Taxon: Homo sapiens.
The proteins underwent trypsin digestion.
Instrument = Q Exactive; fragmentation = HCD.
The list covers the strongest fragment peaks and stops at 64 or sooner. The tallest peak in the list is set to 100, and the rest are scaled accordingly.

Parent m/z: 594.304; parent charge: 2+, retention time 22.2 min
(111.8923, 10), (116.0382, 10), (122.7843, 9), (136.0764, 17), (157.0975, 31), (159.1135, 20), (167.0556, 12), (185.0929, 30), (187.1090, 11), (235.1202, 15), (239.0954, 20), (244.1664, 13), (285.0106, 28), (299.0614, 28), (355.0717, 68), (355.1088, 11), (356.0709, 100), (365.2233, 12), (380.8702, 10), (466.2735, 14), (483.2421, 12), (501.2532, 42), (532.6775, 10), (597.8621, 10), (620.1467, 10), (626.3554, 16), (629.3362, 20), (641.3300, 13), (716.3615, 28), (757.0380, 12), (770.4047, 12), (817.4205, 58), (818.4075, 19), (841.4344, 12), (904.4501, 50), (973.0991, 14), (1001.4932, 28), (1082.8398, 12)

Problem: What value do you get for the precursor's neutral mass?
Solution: M = (m/z − 1.00728) × 2 = 1186.593 Da.

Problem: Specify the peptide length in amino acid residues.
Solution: Residue count: 11.

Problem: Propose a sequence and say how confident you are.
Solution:
1. VSPSTSYTPSR[Label:13C(6)]	firm, 99%

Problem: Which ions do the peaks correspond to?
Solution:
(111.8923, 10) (none), (116.0382, 10) (none), (122.7843, 9) (none), (136.0764, 17) (Y immonium), (157.0975, 31) (none), (159.1135, 20) (a2), (167.0556, 12) (none), (185.0929, 30) (none), (187.1090, 11) (b2), (235.1202, 15) (none), (239.0954, 20) (none), (244.1664, 13) (none), (285.0106, 28) (none), (299.0614, 28) (none), (355.0717, 68) (none), (355.1088, 11) (none), (356.0709, 100) (none), (365.2233, 12) (y3), (380.8702, 10) (none), (466.2735, 14) (y4), (483.2421, 12) (none), (501.2532, 42) (y9 2+), (532.6775, 10) (none), (597.8621, 10) (none), (620.1467, 10) (none), (626.3554, 16) (none), (629.3362, 20) (y5), (641.3300, 13) (none), (716.3615, 28) (y6), (757.0380, 12) (none), (770.4047, 12) (none), (817.4205, 58) (y7), (818.4075, 19) (none), (841.4344, 12) (none), (904.4501, 50) (y8), (973.0991, 14) (none), (1001.4932, 28) (y9), (1082.8398, 12) (none)

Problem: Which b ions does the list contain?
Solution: b2.

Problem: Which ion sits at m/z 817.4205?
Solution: m/z 817.4205 is assigned as y7, that is, the last 7 residues (TSYTPSR), charge 1+.

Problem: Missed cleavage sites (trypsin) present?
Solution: No missed cleavages.

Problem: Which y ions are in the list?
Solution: y3, y4, y5, y6, y7, y8 and y9.